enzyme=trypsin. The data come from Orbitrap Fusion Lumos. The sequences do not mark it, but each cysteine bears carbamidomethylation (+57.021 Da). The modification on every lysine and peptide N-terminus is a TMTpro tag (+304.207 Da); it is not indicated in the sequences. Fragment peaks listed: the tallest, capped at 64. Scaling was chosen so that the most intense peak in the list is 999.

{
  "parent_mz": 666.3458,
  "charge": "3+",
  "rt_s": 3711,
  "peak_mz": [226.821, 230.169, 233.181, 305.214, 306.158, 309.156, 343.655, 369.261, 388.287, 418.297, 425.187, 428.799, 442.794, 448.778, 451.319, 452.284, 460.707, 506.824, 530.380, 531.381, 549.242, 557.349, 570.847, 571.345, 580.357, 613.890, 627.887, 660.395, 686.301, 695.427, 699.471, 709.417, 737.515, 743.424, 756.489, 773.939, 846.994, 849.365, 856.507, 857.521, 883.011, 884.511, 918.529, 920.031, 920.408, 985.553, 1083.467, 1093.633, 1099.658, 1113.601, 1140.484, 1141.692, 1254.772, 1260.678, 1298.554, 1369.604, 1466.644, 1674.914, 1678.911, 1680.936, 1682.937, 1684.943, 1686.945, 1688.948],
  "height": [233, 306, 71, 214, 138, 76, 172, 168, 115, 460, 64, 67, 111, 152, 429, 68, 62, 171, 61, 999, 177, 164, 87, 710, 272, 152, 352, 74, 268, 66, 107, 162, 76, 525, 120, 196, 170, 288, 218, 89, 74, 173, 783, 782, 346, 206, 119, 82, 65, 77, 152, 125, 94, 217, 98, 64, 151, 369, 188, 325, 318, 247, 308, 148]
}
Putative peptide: LIPAGTGYAYHQDRM
Chance of being right: 99%
Modified residues: only the fixed ones
Elemental formula: C83[13C]7H138N22[15N]2O25S
Monoisotopic mass: 1996.0161 Da
Matched intensity: 29%
Measured neutral mass: 1996.016 Da
Residues whose order the peaks leave open: Q12-D13, R14-M15
Fragment annotation: 305.214 whole tag, 306.158 y2, 343.655 y5 2+, 418.297 b1, 425.187 y6 2+, 460.707 y7 2+, 531.381 b2, 549.242 y4, 686.301 y5, 699.471 b4, 756.489 b5, 849.365 y6, 920.408 y7, 1083.467 y8, 1140.484 y9, 1298.554 y11, 1369.604 y12, 1466.644 y13